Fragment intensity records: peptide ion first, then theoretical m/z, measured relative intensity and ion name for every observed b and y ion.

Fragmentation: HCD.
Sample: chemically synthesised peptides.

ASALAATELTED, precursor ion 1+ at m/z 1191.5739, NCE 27
343.198	400	b4
414.235	753	b5
485.272	461	b6
586.320	461	b7
715.362	999	b8
828.446	615	b9
929.494	246	b10

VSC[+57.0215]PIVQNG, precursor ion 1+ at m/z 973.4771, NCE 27
318.141	200	y3
347.138	260	b3
417.209	130	y4
444.191	150	b4
557.275	719	b5
627.346	999	y6
656.344	440	b6
787.377	210	y7
898.445	120	b8

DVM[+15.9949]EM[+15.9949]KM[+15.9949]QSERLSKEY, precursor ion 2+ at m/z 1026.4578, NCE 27
439.219	250	y3
795.436	250	y6
871.400	999	b14++
919.410	250	y14++
935.921	999	b15++
968.944	500	y15++
1011.511	250	y8